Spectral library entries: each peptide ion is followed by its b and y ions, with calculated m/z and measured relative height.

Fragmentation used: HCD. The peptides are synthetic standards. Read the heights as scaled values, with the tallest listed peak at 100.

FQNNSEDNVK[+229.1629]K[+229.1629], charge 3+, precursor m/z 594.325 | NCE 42
1061.6719, 4.00 y5
946.6450, 4.00 y4
753.4199, 47.00 y9 2+
733.5336, 13.00 y2
696.3984, 29.00 y8 2+
639.3769, 47.00 y7 2+
595.8609, 37.99 y6 2+
531.3396, 54.00 y5 2+
473.8261, 100.00 y4 2+
416.8047, 24.00 y3 2+
390.1772, 3.00 b3
376.2757, 47.00 y1
367.2704, 43.99 y2 2+
276.1343, 40.99 b2

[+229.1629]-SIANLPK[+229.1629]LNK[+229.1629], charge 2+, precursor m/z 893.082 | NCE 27
1468.9615, 5.00 y9
1355.8774, 20.00 y8
1295.8451, 9.00 b8
1284.8403, 14.00 y7
1170.7975, 13.00 y6
1057.7134, 89.99 y5
960.6606, 5.00 y4
734.9844, 15.00 y9 2+
728.4504, 100.00 b5
705.4477, 18.99 b9 2+
678.4424, 15.00 y8 2+
648.4262, 10.00 b8 2+
642.9238, 14.00 y7 2+
615.3663, 38.99 b4
603.4027, 12.00 y3
585.9023, 14.00 y6 2+
529.3604, 27.00 y5 2+
501.3234, 30.00 b3
490.3187, 21.00 y2
430.2863, 34.01 b2
376.2757, 16.00 y1
317.2022, 20.00 b1

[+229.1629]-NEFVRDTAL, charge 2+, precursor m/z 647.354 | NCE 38
1162.6053, 1.00 b8
1091.5682, 2.00 b7
950.4942, 14.00 y8
875.4937, 1.00 b5
821.4516, 27.00 y7
719.3926, 58.01 b4
674.3832, 9.00 y6
620.3242, 100.00 b3
581.8063, 54.00 b8 2+
575.3148, 11.00 y5
546.2878, 26.00 b7 2+
495.7639, 97.02 b6 2+
473.2557, 77.00 b2
438.2505, 35.01 b5 2+
344.2131, 34.01 b1
304.1867, 1.00 y3
203.1390, 26.00 y2
132.1019, 22.00 y1

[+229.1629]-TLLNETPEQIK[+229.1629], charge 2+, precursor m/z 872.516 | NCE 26
1413.8151, 15.38 y10
1368.7572, 15.38 b10
1300.7310, 15.38 y9
1255.6731, 15.38 b9
1187.6470, 30.76 y8
1127.6146, 15.38 b8
1073.6040, 15.38 y7
944.5614, 38.45 y6
901.5192, 76.90 b6
843.5137, 100.00 y5
800.4716, 53.86 b5
671.4290, 23.07 b4
617.4184, 23.07 y3
557.3860, 53.86 b3
489.3598, 23.07 y2
444.3019, 46.14 b2
376.2757, 61.52 y1
331.2179, 30.76 b1

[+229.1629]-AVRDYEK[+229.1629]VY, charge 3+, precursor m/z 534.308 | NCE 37
1045.5403, 26.32 y6
963.5097, 42.11 b6
930.5134, 42.11 y5
767.4501, 45.61 y4
671.4038, 19.30 b4
660.8875, 10.53 b7 2+
650.8586, 8.77 y8 2+
638.4075, 91.21 y3
556.3768, 5.26 b3
482.2585, 47.36 b6 2+
417.7372, 7.02 b5 2+
400.2757, 52.64 b2
336.2055, 100.00 b4 2+
301.2073, 43.85 b1
281.1496, 17.54 y2
278.6920, 29.83 b3 2+
182.0812, 29.83 y1

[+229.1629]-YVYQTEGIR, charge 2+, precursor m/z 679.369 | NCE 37
1070.5356, 38.99 b7
1013.5141, 22.00 b6
965.5051, 39.99 y8
884.4716, 24.00 b5
866.4366, 42.99 y7
783.4238, 45.00 b4
703.3734, 9.00 y6
655.3653, 39.99 b3
575.3148, 12.00 y5
492.3019, 64.01 b2
474.2671, 7.00 y4
393.2336, 75.00 b1
345.2245, 77.98 y3
288.2030, 8.00 y2
175.1190, 100.00 y1

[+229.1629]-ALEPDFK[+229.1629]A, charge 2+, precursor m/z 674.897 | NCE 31
1048.5876, 23.00 y7
935.5035, 22.00 y6
902.4821, 7.00 b6
806.4610, 100.00 y5
755.4137, 56.01 b5
709.4082, 6.00 y4
640.3867, 5.00 b4
630.3737, 20.00 b7 2+
594.3813, 60.99 y3
543.3340, 85.99 b3
447.3128, 11.00 y2
414.2914, 27.00 b2
301.2073, 34.01 b1

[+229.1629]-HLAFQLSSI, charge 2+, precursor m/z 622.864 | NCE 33
1026.5934, 4.00 b7
939.5613, 10.00 b6
826.4773, 35.01 b5
698.4187, 32.01 b4
557.3163, 1.00 b8 2+
551.3503, 33.01 b3
513.8004, 7.00 b7 2+
480.3132, 13.00 b2
470.2843, 18.99 b6 2+
419.2500, 1.00 y4
413.7423, 100.00 b5 2+
367.2291, 10.00 b1
349.7130, 12.00 b4 2+
306.1660, 5.00 y3
219.1339, 21.00 y2
132.1019, 6.00 y1